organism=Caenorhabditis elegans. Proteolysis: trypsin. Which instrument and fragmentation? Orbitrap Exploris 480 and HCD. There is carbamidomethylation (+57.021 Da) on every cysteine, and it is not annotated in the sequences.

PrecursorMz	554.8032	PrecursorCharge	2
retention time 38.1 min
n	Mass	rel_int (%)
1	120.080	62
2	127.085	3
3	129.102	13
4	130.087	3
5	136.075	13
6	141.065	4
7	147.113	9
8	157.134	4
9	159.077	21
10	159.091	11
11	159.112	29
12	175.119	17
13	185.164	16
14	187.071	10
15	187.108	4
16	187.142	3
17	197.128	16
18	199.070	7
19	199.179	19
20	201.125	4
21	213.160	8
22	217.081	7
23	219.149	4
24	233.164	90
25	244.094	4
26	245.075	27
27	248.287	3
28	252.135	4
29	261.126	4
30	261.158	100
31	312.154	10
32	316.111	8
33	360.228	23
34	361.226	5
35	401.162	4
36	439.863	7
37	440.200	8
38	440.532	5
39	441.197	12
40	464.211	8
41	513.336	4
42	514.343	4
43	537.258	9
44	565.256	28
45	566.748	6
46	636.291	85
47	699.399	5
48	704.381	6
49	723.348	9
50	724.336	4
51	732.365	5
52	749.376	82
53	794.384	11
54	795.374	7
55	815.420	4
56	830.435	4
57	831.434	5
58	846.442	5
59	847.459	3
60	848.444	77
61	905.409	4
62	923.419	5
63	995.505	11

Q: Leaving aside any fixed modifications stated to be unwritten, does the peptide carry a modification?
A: None.

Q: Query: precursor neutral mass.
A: The expression (m/z − 1.00728) × 2 evaluates to 1107.592 Da.

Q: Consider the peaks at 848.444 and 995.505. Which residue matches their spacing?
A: For a gap of 147.061, the match is phenylalanine (F), with residue mass 147.068.

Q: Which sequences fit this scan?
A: {"LFVIATSSDR": "99%"}

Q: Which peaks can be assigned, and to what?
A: 120.080 = Imm-F, 175.119 = y1, 185.164 = VI-CO internal, 213.160 = VI internal, 233.164 = a2, 261.158 = b2, 360.228 = b3, 464.211 = y4, 565.256 = y5, 636.291 = y6, 749.376 = y7, 830.435 = y8-H2O, 848.444 = y8, 995.505 = y9

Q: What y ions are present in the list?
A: y1, y4, y5, y6, y7, y8 and y9.

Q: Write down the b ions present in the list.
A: b2 and b3.

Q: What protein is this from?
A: Vesicle-fusing ATPase (nsf-1, Q94392), residues 717 to 726.

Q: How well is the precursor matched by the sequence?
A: Theoretical m/z = 554.8035, thus error = -0.5 ppm.